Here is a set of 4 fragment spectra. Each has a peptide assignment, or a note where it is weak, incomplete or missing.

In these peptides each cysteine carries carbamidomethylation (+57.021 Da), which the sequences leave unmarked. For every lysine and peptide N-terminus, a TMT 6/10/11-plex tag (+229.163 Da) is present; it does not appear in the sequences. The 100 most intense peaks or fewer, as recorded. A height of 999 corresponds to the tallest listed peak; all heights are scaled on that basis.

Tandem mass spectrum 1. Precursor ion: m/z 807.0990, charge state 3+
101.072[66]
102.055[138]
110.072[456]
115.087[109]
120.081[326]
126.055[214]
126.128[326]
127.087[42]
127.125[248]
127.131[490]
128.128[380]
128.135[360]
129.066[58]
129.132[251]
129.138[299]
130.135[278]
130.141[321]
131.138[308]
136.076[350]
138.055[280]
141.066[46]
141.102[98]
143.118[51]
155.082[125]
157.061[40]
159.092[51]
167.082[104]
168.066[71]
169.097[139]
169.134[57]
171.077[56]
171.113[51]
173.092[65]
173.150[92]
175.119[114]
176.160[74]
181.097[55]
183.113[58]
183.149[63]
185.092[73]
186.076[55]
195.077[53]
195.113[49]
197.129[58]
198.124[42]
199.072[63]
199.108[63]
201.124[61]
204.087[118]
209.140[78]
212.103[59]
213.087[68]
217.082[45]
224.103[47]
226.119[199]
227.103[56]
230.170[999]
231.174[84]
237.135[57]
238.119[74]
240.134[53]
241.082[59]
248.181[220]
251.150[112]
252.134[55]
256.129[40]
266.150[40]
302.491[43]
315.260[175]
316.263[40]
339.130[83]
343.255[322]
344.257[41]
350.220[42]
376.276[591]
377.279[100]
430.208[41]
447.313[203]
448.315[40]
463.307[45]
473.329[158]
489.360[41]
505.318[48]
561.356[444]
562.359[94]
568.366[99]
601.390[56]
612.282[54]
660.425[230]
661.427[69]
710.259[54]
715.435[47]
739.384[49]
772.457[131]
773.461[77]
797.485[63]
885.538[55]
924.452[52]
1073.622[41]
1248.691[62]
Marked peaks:
376.28 → y(1) +K
447.31 → y(2) +A
561.36 → y(3) +N
660.43 → y(4) +V
797.49 → y(5) +H
343.26 → b(1) +L
568.37 → b(3) +PQ
715.44 → b(4) +F
772.46 → b(5) +G
885.54 → b(6) +I
1073.62 → b(8) +ST
1248.69 → y(10)-H3PO4
315.26 → a(1)
238.12 → int. TPG-H2O
256.13 → int. TPG
350.22 → int. LHV
430.21 → int. PQFG
101.07 → imm Q
110.07 → imm H
120.08 → imm F
230.17 → tag ion
126.13 → reporter ion
127.13 → reporter ion
127.13 → reporter ion
128.13 → reporter ion
128.14 → reporter ion
129.13 → reporter ion
129.14 → reporter ion
130.14 → reporter ion
130.14 → reporter ion
131.14 → reporter ion
231.17 → tag ion 13C
316.26 → a(1) 13C
344.26 → b(1) 13C
377.28 → y(1) 13C
448.32 → y(2) 13C
562.36 → y(3) 13C
661.43 → y(4) 13C
773.46 → b(5) 13C
Top candidate: LPQFGISTPGS[+79.9663]DLHVNAK
Confidence: good, 85%
Also possible: LPQFGIST[+79.9663]PGSDLHVNAK (speculative, 10%); LPQFGIS[+79.9663]TPGSDLHVNAK (speculative, 5%)
The fragments leave the site open.
Mods: phosphorylation on S11

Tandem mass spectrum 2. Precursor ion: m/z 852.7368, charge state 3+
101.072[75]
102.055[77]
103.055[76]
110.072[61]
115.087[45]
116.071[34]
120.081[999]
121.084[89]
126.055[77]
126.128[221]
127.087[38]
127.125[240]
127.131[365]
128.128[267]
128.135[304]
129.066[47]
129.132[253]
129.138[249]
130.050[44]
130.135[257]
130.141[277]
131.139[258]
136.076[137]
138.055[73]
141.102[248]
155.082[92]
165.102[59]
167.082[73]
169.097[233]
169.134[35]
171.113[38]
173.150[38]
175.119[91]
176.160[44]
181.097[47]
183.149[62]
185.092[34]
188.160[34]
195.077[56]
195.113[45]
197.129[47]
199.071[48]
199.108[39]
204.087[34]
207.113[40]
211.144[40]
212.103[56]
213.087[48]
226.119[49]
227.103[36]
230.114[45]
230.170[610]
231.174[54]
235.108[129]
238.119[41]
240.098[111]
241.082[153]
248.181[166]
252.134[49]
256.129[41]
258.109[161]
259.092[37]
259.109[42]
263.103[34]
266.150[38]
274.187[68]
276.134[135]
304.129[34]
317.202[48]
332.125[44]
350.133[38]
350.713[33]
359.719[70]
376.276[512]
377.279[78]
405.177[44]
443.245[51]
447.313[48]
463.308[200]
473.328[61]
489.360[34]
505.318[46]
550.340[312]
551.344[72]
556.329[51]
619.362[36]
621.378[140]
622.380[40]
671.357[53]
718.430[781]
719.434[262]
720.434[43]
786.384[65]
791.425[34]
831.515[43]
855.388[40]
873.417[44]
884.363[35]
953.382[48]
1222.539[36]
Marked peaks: -
Top candidate: none found

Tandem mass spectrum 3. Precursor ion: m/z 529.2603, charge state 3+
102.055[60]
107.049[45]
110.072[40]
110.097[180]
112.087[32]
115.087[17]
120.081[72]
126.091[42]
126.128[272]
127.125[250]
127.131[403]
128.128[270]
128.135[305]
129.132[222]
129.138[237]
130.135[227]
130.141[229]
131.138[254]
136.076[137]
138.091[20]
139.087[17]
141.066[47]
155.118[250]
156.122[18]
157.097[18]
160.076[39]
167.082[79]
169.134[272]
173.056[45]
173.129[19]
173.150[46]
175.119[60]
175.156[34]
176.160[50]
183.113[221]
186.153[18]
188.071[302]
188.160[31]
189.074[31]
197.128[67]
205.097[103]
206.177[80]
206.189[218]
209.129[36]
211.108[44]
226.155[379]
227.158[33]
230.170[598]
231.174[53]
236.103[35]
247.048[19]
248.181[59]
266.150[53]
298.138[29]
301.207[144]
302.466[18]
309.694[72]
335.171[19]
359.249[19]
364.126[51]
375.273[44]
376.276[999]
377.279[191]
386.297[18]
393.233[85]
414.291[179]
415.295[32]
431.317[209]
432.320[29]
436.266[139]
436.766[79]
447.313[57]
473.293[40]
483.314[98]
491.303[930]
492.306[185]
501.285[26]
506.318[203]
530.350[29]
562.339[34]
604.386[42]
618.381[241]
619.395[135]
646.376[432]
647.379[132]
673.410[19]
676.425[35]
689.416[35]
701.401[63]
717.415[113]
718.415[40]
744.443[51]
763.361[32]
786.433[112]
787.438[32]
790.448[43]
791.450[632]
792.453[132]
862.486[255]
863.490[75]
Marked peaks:
376.28 → y(1) +K
491.30 → y(2) +D
604.39 → y(3) +L
301.21 → b(1) +A
414.29 → b(2) +L
359.25 → y(1)-NH3
473.29 → y(2)-H2O
673.41 → y(4)-H3PO4
744.44 → y(5)-H3PO4
483.31 → b(3)-H3PO4
646.38 → b(4)-H3PO4
717.42 → b(5)-H3PO4
386.30 → a(2)
136.08 → imm Y
230.17 → tag ion
126.13 → reporter ion
127.13 → reporter ion
127.13 → reporter ion
128.13 → reporter ion
128.14 → reporter ion
129.13 → reporter ion
129.14 → reporter ion
130.14 → reporter ion
130.14 → reporter ion
131.14 → reporter ion
231.17 → tag ion 13C
377.28 → y(1) 13C
415.30 → b(2) 13C
492.31 → y(2) 13C
647.38 → b(4)-H3PO4 13C
718.42 → b(5)-H3PO4 13C
Top candidate: ALS[+79.9663]YAS[+79.9663]LDK
Confidence: firm, 99%
Mods: phosphorylation on S3 and phosphorylation on S6

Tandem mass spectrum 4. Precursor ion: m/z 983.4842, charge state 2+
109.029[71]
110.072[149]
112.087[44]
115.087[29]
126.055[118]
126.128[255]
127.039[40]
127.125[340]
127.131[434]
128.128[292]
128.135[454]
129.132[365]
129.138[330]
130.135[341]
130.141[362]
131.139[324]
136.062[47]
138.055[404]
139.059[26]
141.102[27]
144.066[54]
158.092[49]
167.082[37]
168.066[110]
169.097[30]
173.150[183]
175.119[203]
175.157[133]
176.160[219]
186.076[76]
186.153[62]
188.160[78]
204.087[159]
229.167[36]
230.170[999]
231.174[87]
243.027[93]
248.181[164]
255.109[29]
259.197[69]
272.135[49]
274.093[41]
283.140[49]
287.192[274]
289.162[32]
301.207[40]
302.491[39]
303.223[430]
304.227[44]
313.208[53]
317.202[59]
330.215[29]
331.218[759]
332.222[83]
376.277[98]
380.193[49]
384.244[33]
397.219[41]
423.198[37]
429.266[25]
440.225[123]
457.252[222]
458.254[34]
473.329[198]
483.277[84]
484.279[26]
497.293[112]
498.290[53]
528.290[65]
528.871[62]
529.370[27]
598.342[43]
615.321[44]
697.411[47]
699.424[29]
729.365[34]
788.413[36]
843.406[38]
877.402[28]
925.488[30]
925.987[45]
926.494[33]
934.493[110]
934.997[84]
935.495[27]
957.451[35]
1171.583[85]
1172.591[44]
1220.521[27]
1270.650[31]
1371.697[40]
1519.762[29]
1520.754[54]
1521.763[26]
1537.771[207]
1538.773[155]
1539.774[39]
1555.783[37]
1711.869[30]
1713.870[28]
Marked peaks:
175.12 → y(1) +R
289.16 → y(2) +N
457.25 → y(4) +PA
528.29 → y(5) +A
615.32 → y(6) +S
729.37 → y(7) +N
843.41 → y(8) +N
957.45 → y(9) +N
1171.58 → y(11) +TL
1270.65 → y(12) +V
1371.70 → y(13) +T
331.22 → b(1) +T
158.09 → y(1)-NH3
272.14 → y(2)-NH3
440.23 → y(4)-NH3
1537.77 → y(15)-H3PO4
497.29 → b(3)-H3PO4
598.34 → b(4)-H3PO4
697.41 → b(5)-H3PO4
303.22 → a(1)
934.49 → precursor-H3PO4 2+
283.14 → int. PAN
112.09 → imm R-NH3
230.17 → tag ion
126.13 → reporter ion
127.13 → reporter ion
127.13 → reporter ion
128.13 → reporter ion
128.14 → reporter ion
129.13 → reporter ion
129.14 → reporter ion
130.14 → reporter ion
130.14 → reporter ion
131.14 → reporter ion
231.17 → tag ion 13C
304.23 → a(1) 13C
332.22 → b(1) 13C
458.25 → y(4) 13C
498.29 → b(3)-H3PO4 13C
935.00 → precursor-H3PO4 2+ 13C
935.50 → precursor-H3PO4 2+ 13C2
1172.59 → y(11) 13C
1538.77 → y(15)-H3PO4 13C
1539.77 → y(15)-H3PO4 13C2
Top candidate: TPS[+79.9663]TVTLNNNSAPANR
Confidence: fair, 65%
Also possible: TPST[+79.9663]VTLNNNSAPANR (speculative, 30%)
The fragments leave the site open.

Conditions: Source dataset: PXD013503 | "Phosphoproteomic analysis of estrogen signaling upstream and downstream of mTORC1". The sample material stems from Homo sapiens. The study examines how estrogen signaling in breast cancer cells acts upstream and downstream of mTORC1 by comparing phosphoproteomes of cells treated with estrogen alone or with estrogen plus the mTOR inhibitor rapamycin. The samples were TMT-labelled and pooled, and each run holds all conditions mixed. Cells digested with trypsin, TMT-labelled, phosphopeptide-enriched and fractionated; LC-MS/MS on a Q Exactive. The data come from Q Exactive.